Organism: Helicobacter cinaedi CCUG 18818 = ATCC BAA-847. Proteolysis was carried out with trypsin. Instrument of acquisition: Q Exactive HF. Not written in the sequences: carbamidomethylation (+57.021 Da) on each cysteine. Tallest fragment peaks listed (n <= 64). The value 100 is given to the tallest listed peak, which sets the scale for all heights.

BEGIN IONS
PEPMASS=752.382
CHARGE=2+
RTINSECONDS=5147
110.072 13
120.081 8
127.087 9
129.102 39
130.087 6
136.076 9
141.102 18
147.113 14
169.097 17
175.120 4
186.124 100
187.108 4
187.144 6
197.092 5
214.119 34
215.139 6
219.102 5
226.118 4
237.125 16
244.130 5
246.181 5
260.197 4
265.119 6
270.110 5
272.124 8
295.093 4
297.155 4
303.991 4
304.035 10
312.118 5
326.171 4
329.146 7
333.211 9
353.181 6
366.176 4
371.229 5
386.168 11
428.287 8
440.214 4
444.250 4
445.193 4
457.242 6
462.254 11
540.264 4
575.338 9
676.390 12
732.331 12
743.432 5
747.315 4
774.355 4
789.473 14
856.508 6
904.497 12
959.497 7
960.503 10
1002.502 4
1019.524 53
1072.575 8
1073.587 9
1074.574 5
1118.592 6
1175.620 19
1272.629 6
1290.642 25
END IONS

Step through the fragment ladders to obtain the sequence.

The precursor, m/z 752.382 with charge state 2+, has neutral mass 1502.749 Da.

For the y series, read from the C-terminus and start from water plus a proton (19.018):
y1 147.113: +128.095 = K
y2 246.181: +99.068 = V
y3 333.211: +87.030 = S
y4 462.254: +129.043 = E
y5 575.338: +113.084 = L/I
y6 676.390: +101.052 = T
y7 789.473: +113.083 = L/I
y8 904.497: +115.024 = D
y9 1019.524: +115.027 = tentatively D
y10 1118.592: +99.068 = V
y11 1175.620: +57.028 = G
y12 1290.642: +115.022 = D
From the last y ion up to MH+: 213.11 = perhaps G + R, or N + V (order unknown)

Series: b; read from: N-terminus; start: a proton (1.007):
b2 214.119: +213.112 = perhaps G + R, or N + V (order unknown)
b3 329.146: +115.027 = D
b4 386.168: +57.022 = G

Partial sequence: <gap 213.112>DGV<gap 115.027>DLTLESVK. L is written for L/I.

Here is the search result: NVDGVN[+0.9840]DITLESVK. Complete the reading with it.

NV accounts for the 213.112 gap (calc. 213.111).
N[+0.9840] accounts for the 115.027 gap (calc. 115.027).
Its calculated mass is 1502.746 Da, and the precursor gives 1502.749.

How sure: 0.99
Fragment annotation: 129.102 is y1-H2O, 130.087 is y1-NH3, 147.113 is y1, 169.097 is int(SV-H2O), 186.124 is a2, 187.108 is int(SV), 187.144 is int(IT-CO), 197.092 is b2-NH3, 214.119 is b2, 215.139 is int(IT), 246.181 is y2, 272.124 is int(VDG), 312.118 is b3-NH3, 329.146 is b3, 333.211 is y3, 386.168 is b4, 444.250 is y4-H2O, 445.193 is int(N[+0.9840]DIT), 462.254 is y4, 575.338 is y5, 676.390 is y6, 789.473 is y7, 904.497 is y8, 1002.502 is y9-NH3, 1019.524 is y9, 1118.592 is y10, 1175.620 is y11, 1272.629 is y12-H2O, 1290.642 is y12